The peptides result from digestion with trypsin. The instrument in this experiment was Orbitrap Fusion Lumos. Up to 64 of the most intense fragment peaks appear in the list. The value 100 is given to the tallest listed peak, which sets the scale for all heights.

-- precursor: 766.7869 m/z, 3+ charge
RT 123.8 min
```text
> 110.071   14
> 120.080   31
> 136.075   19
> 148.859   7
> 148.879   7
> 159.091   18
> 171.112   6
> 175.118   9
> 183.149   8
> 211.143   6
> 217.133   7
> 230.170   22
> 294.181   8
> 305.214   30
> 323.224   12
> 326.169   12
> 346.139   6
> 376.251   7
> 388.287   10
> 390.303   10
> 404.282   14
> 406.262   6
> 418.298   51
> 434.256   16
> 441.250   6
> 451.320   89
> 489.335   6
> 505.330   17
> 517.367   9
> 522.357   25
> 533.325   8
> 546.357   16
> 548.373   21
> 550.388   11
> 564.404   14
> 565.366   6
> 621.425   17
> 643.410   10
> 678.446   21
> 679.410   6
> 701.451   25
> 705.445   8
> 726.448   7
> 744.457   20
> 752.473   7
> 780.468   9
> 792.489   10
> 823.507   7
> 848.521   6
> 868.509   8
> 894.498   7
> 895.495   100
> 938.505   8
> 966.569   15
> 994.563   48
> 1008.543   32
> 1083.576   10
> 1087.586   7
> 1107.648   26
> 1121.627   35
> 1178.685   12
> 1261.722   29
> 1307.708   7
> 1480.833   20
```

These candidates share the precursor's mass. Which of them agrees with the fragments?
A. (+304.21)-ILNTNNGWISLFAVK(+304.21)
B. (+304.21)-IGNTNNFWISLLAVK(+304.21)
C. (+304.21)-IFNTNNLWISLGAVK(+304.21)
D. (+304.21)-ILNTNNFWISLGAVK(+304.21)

Answer C: (+304.21)-IFNTNNLWISLGAVK(+304.21).

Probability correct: 99%
Fragment matches: 120.080 = Imm-F | 159.091 = Imm-W | 305.214 = tag ion | 390.303 = a1 | 418.298 = b1 | 451.320 = y1 | 550.388 = y2 | 565.366 = b2 | 621.425 = y3 | 678.446 = y4 | 679.410 = b3 | 894.498 = b5 | 1008.543 = b6 | 1121.627 = b7 | 1307.708 = b8